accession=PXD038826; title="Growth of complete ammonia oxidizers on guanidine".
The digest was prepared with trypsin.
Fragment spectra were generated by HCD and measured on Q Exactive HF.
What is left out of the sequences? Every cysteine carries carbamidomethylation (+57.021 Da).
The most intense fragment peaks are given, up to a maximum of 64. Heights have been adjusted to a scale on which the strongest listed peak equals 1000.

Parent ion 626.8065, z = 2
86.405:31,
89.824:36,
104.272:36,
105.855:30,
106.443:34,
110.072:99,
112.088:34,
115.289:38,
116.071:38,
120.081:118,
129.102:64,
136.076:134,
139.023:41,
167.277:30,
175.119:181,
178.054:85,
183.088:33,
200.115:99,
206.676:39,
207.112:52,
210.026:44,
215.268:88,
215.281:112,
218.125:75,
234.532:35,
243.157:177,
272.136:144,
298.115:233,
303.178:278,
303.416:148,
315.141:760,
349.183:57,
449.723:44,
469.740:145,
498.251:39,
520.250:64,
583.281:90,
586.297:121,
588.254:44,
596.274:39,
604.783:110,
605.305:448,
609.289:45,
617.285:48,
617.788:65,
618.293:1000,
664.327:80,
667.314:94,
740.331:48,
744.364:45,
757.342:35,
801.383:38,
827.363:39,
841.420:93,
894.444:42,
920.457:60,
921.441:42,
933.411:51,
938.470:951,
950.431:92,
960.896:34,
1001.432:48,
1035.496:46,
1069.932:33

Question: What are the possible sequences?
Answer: (carb)-RDPPGTPGEQR
Assignment confidence: 90%

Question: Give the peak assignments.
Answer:
- y1, 175.12
- y2, 303.18
- y5, 586.30
- y7, 744.36
- y8, 841.42
- y9, 938.47
- y9^2, 469.74
- b1, 200.12
- b2, 315.14
- b6, 667.31
- b9, 950.43
- y9-H2O, 920.46
- y9-NH3, 921.44
- y10-H2O, 1035.50
- b2-NH3, 298.12
- b9-NH3, 933.41
- precursor-NH3^2, 618.29
- imm(R-NH3), 112.09

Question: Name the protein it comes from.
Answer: Multicopper oxidase (NITINOP_1014, A0A0S4KPR2), residues 199 to 209.